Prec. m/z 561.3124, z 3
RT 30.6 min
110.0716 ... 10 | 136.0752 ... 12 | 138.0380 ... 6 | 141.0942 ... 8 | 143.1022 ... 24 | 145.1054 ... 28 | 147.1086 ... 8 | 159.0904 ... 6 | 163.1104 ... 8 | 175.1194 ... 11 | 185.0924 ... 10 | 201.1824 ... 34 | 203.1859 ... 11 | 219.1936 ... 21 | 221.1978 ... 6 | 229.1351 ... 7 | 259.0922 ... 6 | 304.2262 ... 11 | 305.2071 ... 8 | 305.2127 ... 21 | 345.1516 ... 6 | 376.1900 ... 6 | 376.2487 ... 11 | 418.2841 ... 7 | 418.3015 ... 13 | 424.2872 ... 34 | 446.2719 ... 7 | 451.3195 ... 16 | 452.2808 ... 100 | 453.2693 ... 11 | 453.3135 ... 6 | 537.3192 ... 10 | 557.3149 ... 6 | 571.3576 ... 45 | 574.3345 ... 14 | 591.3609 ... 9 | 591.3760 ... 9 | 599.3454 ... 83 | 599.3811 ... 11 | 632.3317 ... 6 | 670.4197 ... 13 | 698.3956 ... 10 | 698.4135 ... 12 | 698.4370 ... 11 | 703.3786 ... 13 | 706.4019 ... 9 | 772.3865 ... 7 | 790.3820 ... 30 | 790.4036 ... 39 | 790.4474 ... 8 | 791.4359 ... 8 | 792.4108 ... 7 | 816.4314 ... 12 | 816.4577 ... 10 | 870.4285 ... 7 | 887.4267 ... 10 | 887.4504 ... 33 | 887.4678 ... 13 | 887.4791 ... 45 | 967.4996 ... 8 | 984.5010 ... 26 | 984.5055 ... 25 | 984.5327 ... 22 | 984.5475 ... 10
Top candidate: (itraq8)-FFVPPSEQSLRA
Match probability: 0.99
PTMs: an iTRAQ 8-plex tag on the N-terminus; Formula: C71[13C]7H120N19[15N]O21; Bonds covered: 8 of 11; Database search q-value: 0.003
Assignments:
110.0716 ... 10 (unassigned) | 136.0752 ... 12 (unassigned) | 138.0380 ... 6 (unassigned) | 141.0942 ... 8 (unassigned) | 143.1022 ... 24 (unassigned) | 145.1054 ... 28 (unassigned) | 147.1086 ... 8 (unassigned) | 159.0904 ... 6 (unassigned) | 163.1104 ... 8 (unassigned) | 175.1194 ... 11 (unassigned) | 185.0924 ... 10 (PS internal) | 201.1824 ... 34 (unassigned) | 203.1859 ... 11 (unassigned) | 219.1936 ... 21 (unassigned) | 221.1978 ... 6 (unassigned) | 229.1351 ... 7 (unassigned) | 259.0922 ... 6 (unassigned) | 304.2262 ... 11 (unassigned) | 305.2071 ... 8 (unassigned) | 305.2127 ... 21 (tag ion) | 345.1516 ... 6 (unassigned) | 376.1900 ... 6 (unassigned) | 376.2487 ... 11 (unassigned) | 418.2841 ... 7 (unassigned) | 418.3015 ... 13 (unassigned) | 424.2872 ... 34 (a1) | 446.2719 ... 7 (y4) | 451.3195 ... 16 (unassigned) | 452.2808 ... 100 (b1) | 453.2693 ... 11 (unassigned) | 453.3135 ... 6 (unassigned) | 537.3192 ... 10 (unassigned) | 557.3149 ... 6 (y5-NH3) | 571.3576 ... 45 (a2) | 574.3345 ... 14 (y5) | 591.3609 ... 9 (unassigned) | 591.3760 ... 9 (unassigned) | 599.3454 ... 83 (b2) | 599.3811 ... 11 (unassigned) | 632.3317 ... 6 (unassigned) | 670.4197 ... 13 (a3) | 698.3956 ... 10 (unassigned) | 698.4135 ... 12 (b3) | 698.4370 ... 11 (unassigned) | 703.3786 ... 13 (y6) | 706.4019 ... 9 (unassigned) | 772.3865 ... 7 (y7-H2O) | 790.3820 ... 30 (unassigned) | 790.4036 ... 39 (y7) | 790.4474 ... 8 (unassigned) | 791.4359 ... 8 (unassigned) | 792.4108 ... 7 (unassigned) | 816.4314 ... 12 (unassigned) | 816.4577 ... 10 (unassigned) | 870.4285 ... 7 (y8-NH3) | 887.4267 ... 10 (unassigned) | 887.4504 ... 33 (y8) | 887.4678 ... 13 (unassigned) | 887.4791 ... 45 (unassigned) | 967.4996 ... 8 (y9-NH3) | 984.5010 ... 26 (unassigned) | 984.5055 ... 25 (y9) | 984.5327 ... 22 (unassigned) | 984.5475 ... 10 (unassigned)

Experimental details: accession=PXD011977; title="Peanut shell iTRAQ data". The analysed material came from Arachis hypogaea. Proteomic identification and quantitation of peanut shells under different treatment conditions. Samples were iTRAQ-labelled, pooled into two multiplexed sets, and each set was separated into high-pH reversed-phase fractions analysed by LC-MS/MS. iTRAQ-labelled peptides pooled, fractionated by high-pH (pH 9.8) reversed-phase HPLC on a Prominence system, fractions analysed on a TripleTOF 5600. Cleavage enzyme: trypsin. Run on TripleTOF 5600.